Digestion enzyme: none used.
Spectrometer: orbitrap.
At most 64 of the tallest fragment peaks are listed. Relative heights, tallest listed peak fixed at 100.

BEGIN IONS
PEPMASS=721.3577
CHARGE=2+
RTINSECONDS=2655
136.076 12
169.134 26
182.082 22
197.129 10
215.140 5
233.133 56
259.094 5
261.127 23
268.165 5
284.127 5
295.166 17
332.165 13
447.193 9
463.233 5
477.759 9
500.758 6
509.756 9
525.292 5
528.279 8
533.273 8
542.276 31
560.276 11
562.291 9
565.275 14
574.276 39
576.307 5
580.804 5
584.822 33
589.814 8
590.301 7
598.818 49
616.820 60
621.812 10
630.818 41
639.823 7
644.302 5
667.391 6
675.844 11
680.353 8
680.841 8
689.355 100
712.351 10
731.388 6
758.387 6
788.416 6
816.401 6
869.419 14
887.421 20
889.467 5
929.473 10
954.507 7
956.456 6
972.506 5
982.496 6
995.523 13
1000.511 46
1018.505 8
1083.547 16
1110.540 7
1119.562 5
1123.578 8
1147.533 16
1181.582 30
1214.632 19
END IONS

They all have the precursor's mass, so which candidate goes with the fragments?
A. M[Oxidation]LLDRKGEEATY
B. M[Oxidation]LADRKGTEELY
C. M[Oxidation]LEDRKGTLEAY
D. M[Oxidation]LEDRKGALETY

Choose B, M[Oxidation]LADRKGTEELY. Count of matched b and y ions: 4 for A, 16 for B, 4 for C and 4 for D.

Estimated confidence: 0.99
Matched peaks: immonium Y = 136.076, y(1) = 182.082, b(2)-CH4SO = 197.129, a(2) = 233.133, b(2) = 261.127, b(3)-CH4SO = 268.165, y(2) = 295.166, b(3) = 332.165, b(4) = 447.193, b(9)^2 = 509.756, b(10)-H2O^2 = 565.275, b(10)^2 = 574.276, b(11)-H2O^2 = 621.812, b(11)^2 = 630.818, b(6)-CH4SO = 667.391, prec-CH4SO^2 = 689.355, prec-H2O^2 = 712.351, b(6) = 731.388, b(7) = 788.416, b(8) = 889.467, b(9)-CH4SO = 954.507, y(8) = 995.523, b(9) = 1018.505, b(10)-CH4SO = 1083.547, y(9) = 1110.540, b(10) = 1147.533, y(10) = 1181.582